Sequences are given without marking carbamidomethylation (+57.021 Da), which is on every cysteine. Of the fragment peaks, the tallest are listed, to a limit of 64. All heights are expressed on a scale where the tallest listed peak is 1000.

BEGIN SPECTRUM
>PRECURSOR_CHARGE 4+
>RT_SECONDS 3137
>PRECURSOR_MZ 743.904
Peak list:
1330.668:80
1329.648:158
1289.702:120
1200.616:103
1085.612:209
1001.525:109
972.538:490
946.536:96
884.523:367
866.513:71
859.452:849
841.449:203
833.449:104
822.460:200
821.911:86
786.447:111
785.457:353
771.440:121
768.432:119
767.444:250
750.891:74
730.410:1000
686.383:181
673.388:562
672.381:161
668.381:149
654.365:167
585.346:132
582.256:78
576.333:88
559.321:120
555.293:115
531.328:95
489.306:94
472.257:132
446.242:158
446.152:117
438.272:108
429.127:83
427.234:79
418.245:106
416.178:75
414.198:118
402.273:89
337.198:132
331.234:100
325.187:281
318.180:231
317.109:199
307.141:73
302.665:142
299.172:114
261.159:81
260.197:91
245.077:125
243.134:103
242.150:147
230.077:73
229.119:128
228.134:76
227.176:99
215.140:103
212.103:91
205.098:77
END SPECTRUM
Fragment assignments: 260.197 -> y2, 331.234 -> y3, 402.273 -> y4, 489.306 -> y5, 576.333 -> y6, 673.388 -> y7, 337.198 -> y7++, 730.410 -> y8, 859.452 -> y9, 972.538 -> y10, 1289.702 -> y13, 822.460 -> y17++, 1001.525 -> y20++, 325.187 -> b3, 438.272 -> b4, 585.346 -> b5, 686.383 -> b6, 785.457 -> b7, 884.523 -> b8, 1085.612 -> b10, 1200.616 -> b11, 1329.648 -> b12, 841.449 -> y9-H2O, 668.381 -> b6-H2O, 767.444 -> b7-H2O, 768.432 -> b7-NH3, 866.513 -> b8-H2O, 205.098 -> GF internal, 212.103 -> PN internal, 215.140 -> EL-CO internal, 227.176 -> LI internal, 228.134 -> NL internal, 230.077 -> ND internal, 242.150 -> LGA internal, 243.134 -> EL internal, 245.077 -> DE internal, 261.159 -> LF internal, 299.172 -> GAIG internal, 317.109 -> SND internal, 318.180 -> IGF internal, 414.198 -> PSSAA internal, 416.178 -> VSND internal, 446.152 -> SNDE internal, 472.257 -> PNLF internal
Top candidate: IPNLFTVVSNDELGAIGFLIEGPSSAAIK
Est. probability: 0.99
PTMs: none | Formula: C136H218N32O42 | Share of listed intensity explained: 80% | Bond coverage: 20 of 28 | Protein: Filamin (EmuJ_000859700, A0A068YFL8) | Residues whose order the peaks leave open: I1-N3, L13-I16, G17-L19, I28-K29

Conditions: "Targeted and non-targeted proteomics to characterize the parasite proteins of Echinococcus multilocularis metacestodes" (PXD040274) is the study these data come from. The specimen is from Echinococcus multilocularis. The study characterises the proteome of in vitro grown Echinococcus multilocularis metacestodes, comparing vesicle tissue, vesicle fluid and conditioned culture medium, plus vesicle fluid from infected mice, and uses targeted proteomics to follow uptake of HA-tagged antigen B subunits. Recorded for this sample: material: metacestode vesicle tissue; method: nanoLC C18, Q Exactive, data-dependent label-free. Digestion enzyme: trypsin. Tandem mass spectra were obtained by HCD.